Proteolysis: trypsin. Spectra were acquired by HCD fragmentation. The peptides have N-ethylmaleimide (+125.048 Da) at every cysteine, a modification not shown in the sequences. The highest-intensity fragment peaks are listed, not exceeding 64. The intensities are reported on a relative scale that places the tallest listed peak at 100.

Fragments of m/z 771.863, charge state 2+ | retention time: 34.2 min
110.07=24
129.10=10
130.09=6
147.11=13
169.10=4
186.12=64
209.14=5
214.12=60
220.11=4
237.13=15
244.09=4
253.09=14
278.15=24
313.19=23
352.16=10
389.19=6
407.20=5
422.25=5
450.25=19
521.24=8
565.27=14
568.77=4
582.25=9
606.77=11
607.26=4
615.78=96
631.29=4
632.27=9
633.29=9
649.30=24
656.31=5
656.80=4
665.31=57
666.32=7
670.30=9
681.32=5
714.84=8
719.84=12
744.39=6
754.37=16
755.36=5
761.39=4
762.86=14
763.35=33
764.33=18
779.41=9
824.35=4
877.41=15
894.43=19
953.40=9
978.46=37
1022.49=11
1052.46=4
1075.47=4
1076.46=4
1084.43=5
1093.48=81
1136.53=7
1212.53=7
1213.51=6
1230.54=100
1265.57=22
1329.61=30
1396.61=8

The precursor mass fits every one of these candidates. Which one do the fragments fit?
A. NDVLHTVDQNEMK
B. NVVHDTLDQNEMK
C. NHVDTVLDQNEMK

B
Matched b and y ions by option: 15 for A, 27 for B and 17 for C.

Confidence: 0.99
Interpreted peaks:
immonium H: 110.07
y1-H2O: 129.10
y1-NH3: 130.09
y1: 147.11
a2: 186.12
internal VH-CO: 209.14
b2: 214.12
internal VH: 237.13
internal DQ: 244.09
internal HD: 253.09
y2: 278.15
b3: 313.19
internal VHD: 352.16
y3-H2O: 389.19
y3: 407.20
a4: 422.25
b4: 450.25
y4: 521.24
b5: 565.27
b10++: 568.77
y10-H2O++: 606.77
y10-NH3++: 607.26
y10++: 615.78
y5-H2O: 631.29
y5-NH3: 632.27
b11++: 633.29
y5: 649.30
y11-H2O++: 656.31
y11-NH3++: 656.80
y11++: 665.31
b6: 666.32
y12++: 714.84
b7-H2O: 761.39
prec-H2O++: 762.86
prec-NH3++: 763.35
y6: 764.33
b7: 779.41
y7: 877.41
b8: 894.43
y8: 978.46
b9: 1022.49
y9-H2O: 1075.47
y9-NH3: 1076.46
y9: 1093.48
b10: 1136.53
y10-H2O: 1212.53
y10-NH3: 1213.51
y10: 1230.54
b11: 1265.57
y11: 1329.61
b12: 1396.61